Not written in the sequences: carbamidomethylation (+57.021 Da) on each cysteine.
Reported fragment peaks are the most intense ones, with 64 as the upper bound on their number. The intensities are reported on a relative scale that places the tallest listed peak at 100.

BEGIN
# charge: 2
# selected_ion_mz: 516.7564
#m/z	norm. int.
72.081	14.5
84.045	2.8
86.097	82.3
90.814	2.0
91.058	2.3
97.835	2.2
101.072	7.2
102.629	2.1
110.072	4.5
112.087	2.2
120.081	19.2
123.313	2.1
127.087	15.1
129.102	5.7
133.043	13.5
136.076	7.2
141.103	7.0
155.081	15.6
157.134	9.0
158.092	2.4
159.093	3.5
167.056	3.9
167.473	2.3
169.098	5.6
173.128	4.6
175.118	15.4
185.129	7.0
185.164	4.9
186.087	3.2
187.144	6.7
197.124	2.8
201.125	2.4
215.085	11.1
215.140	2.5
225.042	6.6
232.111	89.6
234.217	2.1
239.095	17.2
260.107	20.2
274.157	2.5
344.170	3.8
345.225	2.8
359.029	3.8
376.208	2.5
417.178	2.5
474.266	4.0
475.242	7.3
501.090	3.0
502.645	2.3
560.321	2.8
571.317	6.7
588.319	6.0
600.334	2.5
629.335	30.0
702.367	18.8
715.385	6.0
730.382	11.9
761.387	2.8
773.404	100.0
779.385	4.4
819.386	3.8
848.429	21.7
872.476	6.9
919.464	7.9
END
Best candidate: CVANLNWR (0.99)
Molecular formula: C44H69N15O12S | Monoisotopic mass: 1031.4971 Da | Precursor error: +1.1 ppm | Bonds covered: 6 of 7 | Precursor neutral mass: 1031.498 Da | Order not shown by the fragments: N6-W7
Fragment ions: immonium V = 72.081, immonium L/I = 86.097, immonium R-17 = 112.087, a1 = 133.043, y1-17 = 158.092, immonium W = 159.093, y1 = 175.118, int(AN) = 186.087, a2 = 232.111, b2 = 260.107, y2-17 = 344.170, y3 = 475.242, y4 = 588.319, y5 = 702.367, y6 = 773.404, y7 = 872.476

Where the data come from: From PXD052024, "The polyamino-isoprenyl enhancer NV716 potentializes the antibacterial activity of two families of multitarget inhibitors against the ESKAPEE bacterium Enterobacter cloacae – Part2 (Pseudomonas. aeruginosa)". The sample comes from Pseudomonas aeruginosa BWHPSA046. Recorded for this sample: strain: PAO1; material: total cell lysate; extract: streptavidin enrichment of desthiobiotin-clicked proteins. Proteins were proteolysed with trypsin. Instrument used: Q Exactive Plus. The peak lists were processed by MaxQuant, which moves fragments of known charge to their 1+ m/z.